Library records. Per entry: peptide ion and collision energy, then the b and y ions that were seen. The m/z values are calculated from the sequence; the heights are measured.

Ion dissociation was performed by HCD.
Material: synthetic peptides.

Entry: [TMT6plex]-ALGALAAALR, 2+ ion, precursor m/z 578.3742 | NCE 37
175.119 [1.000] (y1+)
301.207 [0.680] (b1+)
726.471 [0.620] (b6+)
655.434 [0.610] (b5+)
797.508 [0.590] (b7+)
868.545 [0.580] (b8+)
742.457 [0.550] (y8+)
855.541 [0.530] (y9+)
542.350 [0.460] (b4+)
414.291 [0.280] (b2+)
471.313 [0.160] (b3+)
981.629 [0.160] (b9+)
501.314 [0.110] (y5+)
614.398 [0.110] (y6+)
685.436 [0.090] (y7+)
430.277 [0.070] (y4+)
288.203 [0.060] (y2+)
359.240 [0.060] (y3+)
343.221 [0.020] (y7++)

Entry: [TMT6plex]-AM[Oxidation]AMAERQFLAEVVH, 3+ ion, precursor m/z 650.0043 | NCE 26
156.077 [1.000] (y1+)
896.968 [0.667] (b14++)
847.434 [0.524] (b13++)
797.900 [0.381] (b12++)
255.145 [0.190] (y2+)
697.860 [0.048] (b10++)
733.378 [0.048] (b11++)

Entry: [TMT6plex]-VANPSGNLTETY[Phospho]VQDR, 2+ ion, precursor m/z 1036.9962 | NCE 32
514.319 [1.000] (b3+)
329.239 [0.650] (b1+)
175.119 [0.590] (y1+)
400.276 [0.470] (b2+)
861.350 [0.110] (y6+)
1559.674 [0.100] (y13+)
418.204 [0.090] (y3+)
869.468 [0.090] (b7+)
698.403 [0.080] (b5+)
982.552 [0.080] (b8+)
290.146 [0.070] (y2+)
517.273 [0.070] (y4+)
1091.441 [0.060] (y8+)
755.425 [0.050] (b6+)
611.371 [0.040] (b4+)
1083.600 [0.040] (b9+)
1204.525 [0.040] (y9+)
1212.642 [0.040] (b10+)
1375.589 [0.030] (y11+)
760.303 [0.020] (y5+)
780.341 [0.020] (y13++)
1318.568 [0.020] (y10+)

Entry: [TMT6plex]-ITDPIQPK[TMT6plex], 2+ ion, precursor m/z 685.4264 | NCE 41
473.328 [1.000] (y2+)
559.329 [0.840] (b3+)
343.254 [0.270] (b1+)
376.276 [0.200] (y1+)
811.524 [0.180] (y5+)
444.302 [0.130] (b2+)
656.382 [0.110] (b4+)
769.466 [0.100] (b5+)
601.387 [0.080] (y3+)
897.524 [0.080] (b6+)
714.471 [0.020] (y4+)
1027.599 [0.020] (y7+)

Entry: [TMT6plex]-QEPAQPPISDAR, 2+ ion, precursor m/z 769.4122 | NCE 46
246.156 [1.000] (y2+)
358.229 [0.510] (b1+)
487.271 [0.470] (b2+)
175.119 [0.360] (y1+)
755.405 [0.230] (y7+)
655.361 [0.180] (b4+)
783.420 [0.140] (b5+)
584.324 [0.100] (b3+)
1051.553 [0.090] (y10+)
658.352 [0.050] (y6+)
361.183 [0.030] (y3+)
448.215 [0.030] (y4+)
954.500 [0.010] (y9+)

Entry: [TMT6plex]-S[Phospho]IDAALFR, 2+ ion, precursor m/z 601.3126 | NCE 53
175.119 [1.000] (y1+)
577.346 [0.330] (y5+)
322.187 [0.150] (y2+)
625.280 [0.120] (b3+)
397.169 [0.080] (b1+)
435.271 [0.050] (y3+)
506.309 [0.050] (y4+)
692.373 [0.040] (y6+)
696.317 [0.040] (b4+)

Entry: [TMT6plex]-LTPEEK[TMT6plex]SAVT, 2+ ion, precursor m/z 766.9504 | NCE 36
343.254 [1.000] (b1+)
657.887 [0.900] (b8++)
444.302 [0.890] (b2+)
707.421 [0.800] (b9++)
1089.599 [0.660] (y8+)
622.369 [0.310] (b7++)
1190.647 [0.310] (y9+)
734.461 [0.200] (y5+)
799.440 [0.180] (b5+)
863.504 [0.180] (y6+)
578.853 [0.170] (b6++)
670.397 [0.140] (b4+)

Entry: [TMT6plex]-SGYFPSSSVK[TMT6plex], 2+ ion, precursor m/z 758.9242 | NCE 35
376.276 [1.000] (y1+)
537.287 [0.560] (b3+)
833.493 [0.530] (y6+)
684.355 [0.410] (b4+)
374.224 [0.280] (b2+)
475.344 [0.250] (y2+)
317.202 [0.240] (b1+)
980.561 [0.120] (y7+)
562.376 [0.110] (y3+)
736.440 [0.090] (y5+)
649.408 [0.080] (y4+)
1042.504 [0.060] (b8+)
1200.646 [0.060] (y9+)
417.250 [0.040] (y6++)
868.440 [0.040] (b6+)
955.472 [0.040] (b7+)
1141.573 [0.030] (b9+)